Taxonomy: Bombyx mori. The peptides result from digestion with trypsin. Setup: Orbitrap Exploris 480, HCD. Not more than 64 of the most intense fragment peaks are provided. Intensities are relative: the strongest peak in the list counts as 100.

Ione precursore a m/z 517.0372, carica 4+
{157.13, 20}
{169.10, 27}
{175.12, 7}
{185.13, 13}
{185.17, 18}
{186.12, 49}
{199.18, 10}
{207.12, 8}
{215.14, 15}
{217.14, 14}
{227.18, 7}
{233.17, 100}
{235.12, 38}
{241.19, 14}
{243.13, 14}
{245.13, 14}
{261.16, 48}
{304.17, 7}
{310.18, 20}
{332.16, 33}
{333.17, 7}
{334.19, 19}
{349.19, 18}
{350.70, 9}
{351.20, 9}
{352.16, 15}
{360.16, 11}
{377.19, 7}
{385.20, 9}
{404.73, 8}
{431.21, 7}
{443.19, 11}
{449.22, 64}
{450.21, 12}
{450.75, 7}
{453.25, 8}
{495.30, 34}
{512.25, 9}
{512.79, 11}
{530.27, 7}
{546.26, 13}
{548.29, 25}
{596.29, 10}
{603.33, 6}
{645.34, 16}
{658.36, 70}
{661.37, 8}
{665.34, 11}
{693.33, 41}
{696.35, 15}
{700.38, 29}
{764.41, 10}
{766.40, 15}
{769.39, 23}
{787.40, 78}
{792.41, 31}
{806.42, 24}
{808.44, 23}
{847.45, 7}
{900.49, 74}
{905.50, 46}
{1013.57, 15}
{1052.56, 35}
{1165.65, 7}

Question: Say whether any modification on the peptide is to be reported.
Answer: Yes. On the peptide: carbamidomethylation on K14.

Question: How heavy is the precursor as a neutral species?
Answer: 2064.120 Da [(m/z − 1.00728) × 4].

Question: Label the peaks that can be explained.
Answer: {"y2": 310.18, "y3": 495.30, "y4": 658.36, "y5": 787.40, "y6": 900.49, "y6^2": 450.75, "y7": 1013.57, "b2": 261.16, "b7": 808.44, "b7^2": 404.73, "b8": 905.50, "b8^2": 453.25, "b9": 1052.56, "b10": 1165.65, "y5-H2O": 769.39, "y5-H2O^2": 385.20, "a2": 233.17, "internal IL-CO": 199.18, "internal PH-CO": 207.12, "internal LE-CO": 215.14, "internal PF-CO": 217.14, "internal IL": 227.18, "internal PH": 235.12, "internal LE": 243.13, "internal PF": 245.13, "internal VPH": 334.19, "internal YK(cam)": 349.19, "internal HVD": 352.16, "internal DPF": 360.16, "internal PHVD": 449.22, "internal YK(cam)Y": 512.25}

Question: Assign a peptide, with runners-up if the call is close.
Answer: FLVPHVDPFILEYK(cam)YK
Posterior probability: 85%

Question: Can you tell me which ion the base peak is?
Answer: Peak m/z 233.17 -> a2: the first 2 residues (FL), charge 1+, minus CO.